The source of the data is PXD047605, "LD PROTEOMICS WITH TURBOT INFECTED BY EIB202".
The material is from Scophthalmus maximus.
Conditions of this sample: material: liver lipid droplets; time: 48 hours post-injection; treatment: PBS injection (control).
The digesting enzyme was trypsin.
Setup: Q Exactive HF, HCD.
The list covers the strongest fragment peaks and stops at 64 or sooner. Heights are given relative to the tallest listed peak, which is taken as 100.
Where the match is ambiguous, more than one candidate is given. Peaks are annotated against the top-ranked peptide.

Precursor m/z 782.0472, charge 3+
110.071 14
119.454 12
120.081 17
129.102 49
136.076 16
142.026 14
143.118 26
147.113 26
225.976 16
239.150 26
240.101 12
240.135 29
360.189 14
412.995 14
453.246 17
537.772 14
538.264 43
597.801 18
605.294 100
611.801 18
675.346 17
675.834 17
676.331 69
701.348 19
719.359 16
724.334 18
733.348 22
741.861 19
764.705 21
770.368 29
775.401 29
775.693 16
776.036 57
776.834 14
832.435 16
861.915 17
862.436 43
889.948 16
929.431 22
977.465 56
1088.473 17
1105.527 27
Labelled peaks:
* 147.113 = y1+
* 605.294 = y5+
* 676.331 = y6+
* 775.401 = y7+
* 862.436 = y8+
* 977.465 = y9+
* 1105.527 = y10+
* 741.861 = b12++
* 129.102 = y1-H2O+
* 1088.473 = y10-NH3+
* 239.150 = b2-H2O+
* 240.135 = b2-NH3+
* 120.081 = b2-H2O++
* 453.246 = b4-H2O+
* 719.359 = b6-NH3+
* 832.435 = b7-NH3+
* 537.772 = b9-H2O++
* 538.264 = b9-NH3++
* 611.801 = b10-NH3++
* 675.346 = b11-H2O++
* 675.834 = b11-NH3++
* 733.348 = b12-NH3++
* 861.915 = b15-NH3++
* 776.036 = p-H2O+++
* 110.071 = H immonium
Peptide matches:
  QKVDQHLQDFQDSVAPMTEK (fairly confident)
Calculated mass: 2343.1165 Da
Source protein: Putative apolipoprotein A-IV-like (LOC118312721, A0A2U9AXK0)
Observed mass: 2343.120 Da